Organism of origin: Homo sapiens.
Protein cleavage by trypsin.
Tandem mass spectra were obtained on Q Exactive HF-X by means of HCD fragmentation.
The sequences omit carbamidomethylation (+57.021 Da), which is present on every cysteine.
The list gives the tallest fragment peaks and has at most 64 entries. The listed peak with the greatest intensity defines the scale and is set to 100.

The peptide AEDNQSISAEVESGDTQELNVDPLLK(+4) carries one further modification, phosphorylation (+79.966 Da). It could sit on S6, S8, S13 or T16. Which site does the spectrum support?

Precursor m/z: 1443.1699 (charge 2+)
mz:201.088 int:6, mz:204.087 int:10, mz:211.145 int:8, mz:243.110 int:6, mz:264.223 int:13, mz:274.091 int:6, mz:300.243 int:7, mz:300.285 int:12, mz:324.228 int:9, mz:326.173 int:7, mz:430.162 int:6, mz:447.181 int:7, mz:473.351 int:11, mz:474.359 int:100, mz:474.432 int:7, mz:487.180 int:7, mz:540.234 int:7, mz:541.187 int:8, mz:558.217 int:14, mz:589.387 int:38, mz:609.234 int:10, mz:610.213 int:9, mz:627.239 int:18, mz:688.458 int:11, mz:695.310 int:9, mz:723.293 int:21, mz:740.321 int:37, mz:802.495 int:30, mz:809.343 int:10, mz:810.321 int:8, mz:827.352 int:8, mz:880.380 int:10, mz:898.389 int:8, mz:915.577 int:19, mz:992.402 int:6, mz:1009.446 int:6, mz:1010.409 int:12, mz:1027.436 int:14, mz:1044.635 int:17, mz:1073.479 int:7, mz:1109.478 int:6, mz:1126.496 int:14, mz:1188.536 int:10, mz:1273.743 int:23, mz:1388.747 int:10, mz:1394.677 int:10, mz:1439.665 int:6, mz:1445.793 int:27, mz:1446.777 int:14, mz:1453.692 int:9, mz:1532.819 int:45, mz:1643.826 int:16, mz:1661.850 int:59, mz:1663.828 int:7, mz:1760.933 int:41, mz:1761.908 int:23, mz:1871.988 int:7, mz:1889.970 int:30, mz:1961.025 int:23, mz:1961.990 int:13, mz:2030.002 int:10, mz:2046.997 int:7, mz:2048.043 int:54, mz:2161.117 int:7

The position is S6, as in AEDNQS(ph)ISAEVESGDTQELNVDPLLK(+4). The ions y19 at 2048.043 and y20 at 2161.117 fit S6 and not S8. The site that agrees with y14 at 1532.819, y15 at 1661.850 and y19 at 2048.043 is S6 and not S13. On the basis of y14 at 1532.819, y15 at 1661.850 and y19 at 2048.043, the site that fits is S6, not T16.

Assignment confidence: very strong
Annotated peaks: y4 = 474.359 | y15 = 1661.850 | y19 = 2048.043 | y14 = 1532.819 | y16 = 1760.933 | y5 = 589.387 | b7-98 = 740.321 | y17 = 1889.970 | y7 = 802.495 | y13 = 1445.793 | y18 = 1961.025 | y11 = 1273.743 | y8 = 915.577 | b6-98 = 627.239 | y9 = 1044.635 | y15-18 = 1643.826 | b11-98 = 1126.496 | b5 = 558.217 | b10-98 = 1027.436 | y2 = 264.223 | y6 = 688.458 | y12 = 1388.747 | y19-18 = 2030.002 | int. PLL = 324.228 | b9-98 = 898.389 | b8-98 = 827.352 | int. PL = 211.145 | b5-17 = 541.187 | y20 = 2161.117 | int. EDNQ = 487.180 | int. DPL = 326.173 | y17-18 = 1871.988 | b4 = 430.162 | b2 = 201.088 | int. NQ = 243.110